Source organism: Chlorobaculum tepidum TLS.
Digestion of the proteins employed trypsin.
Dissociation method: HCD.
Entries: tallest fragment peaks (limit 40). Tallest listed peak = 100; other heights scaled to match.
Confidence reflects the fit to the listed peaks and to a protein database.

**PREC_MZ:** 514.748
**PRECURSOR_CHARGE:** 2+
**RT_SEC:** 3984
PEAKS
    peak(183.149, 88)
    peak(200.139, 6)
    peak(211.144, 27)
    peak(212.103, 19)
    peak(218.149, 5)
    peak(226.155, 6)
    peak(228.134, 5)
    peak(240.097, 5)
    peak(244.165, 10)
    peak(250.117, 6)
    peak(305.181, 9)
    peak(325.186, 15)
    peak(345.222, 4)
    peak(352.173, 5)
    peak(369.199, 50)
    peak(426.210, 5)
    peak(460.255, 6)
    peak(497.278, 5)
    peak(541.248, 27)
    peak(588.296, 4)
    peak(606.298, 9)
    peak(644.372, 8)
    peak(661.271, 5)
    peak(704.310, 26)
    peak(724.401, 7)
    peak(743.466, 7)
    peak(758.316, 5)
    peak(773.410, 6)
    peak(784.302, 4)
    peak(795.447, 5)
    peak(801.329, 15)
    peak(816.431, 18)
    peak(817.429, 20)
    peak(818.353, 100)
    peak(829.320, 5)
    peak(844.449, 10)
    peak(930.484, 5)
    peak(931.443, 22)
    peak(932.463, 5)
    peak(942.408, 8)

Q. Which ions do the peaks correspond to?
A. a2 (183.149) | internal IN-CO (200.139) | b2 (211.144) | internal IN (228.134) | b3 (325.186) | y3-NH3 (352.173) | y3 (369.199) | y5 (541.248) | y6 (704.310) | y7-NH3 (801.329) | y7 (818.353) | y8 (931.443)

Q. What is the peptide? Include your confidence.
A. PINYGDGHR
Match probability: 0.99

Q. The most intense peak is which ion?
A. That's y7 at m/z 818.353, in other words the last 7 residues (NYGDGHR), charge 1+.

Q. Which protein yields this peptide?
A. ATP-dependent zinc metalloprotease FtsH (ftsH-2, Q8KFM5), residues 570 to 578.

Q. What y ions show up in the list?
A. y3, y5, y6, y7 and y8.